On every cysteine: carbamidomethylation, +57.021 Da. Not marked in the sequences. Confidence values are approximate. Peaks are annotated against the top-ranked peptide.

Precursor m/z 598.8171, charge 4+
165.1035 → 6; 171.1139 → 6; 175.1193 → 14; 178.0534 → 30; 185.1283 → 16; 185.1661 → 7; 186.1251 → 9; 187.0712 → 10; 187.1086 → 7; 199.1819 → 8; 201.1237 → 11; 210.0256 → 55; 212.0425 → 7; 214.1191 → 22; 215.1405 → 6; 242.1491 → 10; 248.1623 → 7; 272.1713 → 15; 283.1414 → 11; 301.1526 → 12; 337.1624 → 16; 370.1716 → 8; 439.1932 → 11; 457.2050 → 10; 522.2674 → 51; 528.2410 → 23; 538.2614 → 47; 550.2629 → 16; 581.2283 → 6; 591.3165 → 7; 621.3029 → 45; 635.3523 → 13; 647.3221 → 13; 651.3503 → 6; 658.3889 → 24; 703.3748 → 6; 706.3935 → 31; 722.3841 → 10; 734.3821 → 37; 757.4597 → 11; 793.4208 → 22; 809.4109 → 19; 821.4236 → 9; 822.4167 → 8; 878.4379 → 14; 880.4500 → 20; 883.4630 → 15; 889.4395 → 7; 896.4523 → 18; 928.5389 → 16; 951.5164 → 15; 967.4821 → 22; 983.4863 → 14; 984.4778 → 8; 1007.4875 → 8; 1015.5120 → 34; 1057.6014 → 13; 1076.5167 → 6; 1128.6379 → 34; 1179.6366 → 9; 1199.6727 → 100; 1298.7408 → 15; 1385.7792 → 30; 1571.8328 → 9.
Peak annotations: y2 +TK = 248.1623, y9 = 1057.6014, y10 +A = 1128.6379, y11 +A = 1199.6727, y12 +V = 1298.7408, y13 +S = 1385.7792, y15 +GE = 1571.8328, y17+++ +LS = 591.3165, b4 = 550.2629, b5 +A = 621.3029, b6 +L = 734.3821, b7 +S = 821.4236, b8 +G = 878.4379, b9 +E = 1007.4875, b10-H2O = 1076.5167, a4 = 522.2674, a6 = 706.3935, a7 = 793.4208, int(VAA) = 242.1491
Best match: YRTEALSGESVAAESIRPNLTK
Estimated confidence: firm, 99%
Mods: none
Mass error: -0.0 ppm
Matched intensity: 41%
Bond coverage: 11 of 21
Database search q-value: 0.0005
Organism: Saccharomyces cerevisiae

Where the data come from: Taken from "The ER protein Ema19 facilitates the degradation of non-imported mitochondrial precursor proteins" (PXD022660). The study covers Chlamydomonas reinhardtii and Saccharomyces cerevisiae. The sample: material: cell lysate; medium: full medium with 2% glucose; extract: GFP-Trap co-immunoprecipitation, on-bead tryptic digest. Enzyme: trypsin. Instrument used: Q Exactive HF. Fragments with a clear isotope pattern were recalculated as singly charged ions.